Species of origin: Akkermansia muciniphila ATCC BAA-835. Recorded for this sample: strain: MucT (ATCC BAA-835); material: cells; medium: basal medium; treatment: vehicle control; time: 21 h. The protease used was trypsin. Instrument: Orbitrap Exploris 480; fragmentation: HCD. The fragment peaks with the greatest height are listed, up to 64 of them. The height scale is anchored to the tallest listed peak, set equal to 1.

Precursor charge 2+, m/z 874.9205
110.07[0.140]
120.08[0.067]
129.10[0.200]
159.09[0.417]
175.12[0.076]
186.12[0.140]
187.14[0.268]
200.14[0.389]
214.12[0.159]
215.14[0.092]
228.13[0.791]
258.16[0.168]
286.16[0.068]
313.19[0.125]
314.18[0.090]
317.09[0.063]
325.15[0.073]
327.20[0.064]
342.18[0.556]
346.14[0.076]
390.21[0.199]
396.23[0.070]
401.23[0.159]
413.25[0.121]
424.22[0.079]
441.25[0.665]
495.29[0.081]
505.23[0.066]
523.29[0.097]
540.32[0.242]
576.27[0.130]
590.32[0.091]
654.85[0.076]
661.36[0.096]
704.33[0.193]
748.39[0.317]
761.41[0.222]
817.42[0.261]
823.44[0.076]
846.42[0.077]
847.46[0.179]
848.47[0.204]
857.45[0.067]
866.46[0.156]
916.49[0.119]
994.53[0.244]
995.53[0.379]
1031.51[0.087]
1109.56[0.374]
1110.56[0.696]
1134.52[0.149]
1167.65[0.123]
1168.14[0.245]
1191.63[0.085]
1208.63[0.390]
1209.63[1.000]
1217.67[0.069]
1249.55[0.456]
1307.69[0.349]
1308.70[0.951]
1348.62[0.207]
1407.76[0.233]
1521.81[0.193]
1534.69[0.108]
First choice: TIWVDCDVLQADGGTR (confident)
Mods: none; Monoisotopic mass: 1747.8199 Da; Backbone bonds with an ion: 12 of 15; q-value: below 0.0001; Source protein: Ribonuclease PH (rph, B2UNC2); Protein positions: 123-138; Species: Akkermansia muciniphila
Ion assignments: y1+ 175.12 | y4+ 390.21 | y5+ 505.23 | y6+ 576.27 | y7+ 704.33 | y8+ 817.42 | y9+ 916.49 | y10+ 1031.51 | y11+ 1134.52 | y12+ 1249.55 | y13+ 1348.62 | y14+ 1534.69 | b2+ 215.14 | a2+ 187.14 | int LQA 313.19 | imm(W) 159.09
Another precursor seems to contribute: NLNVVVDFVSASAREK [z=2] - b2+ 228.13 | b3+ 342.18 | b4+ 441.25 | b5+ 540.32 | y5+ 590.32 | y6+ 661.36 | y7+ 748.39 | y8+ 847.46 | y9+ 994.53 | y10+ 1109.56 | y11+ 1208.63 | y12+ 1307.69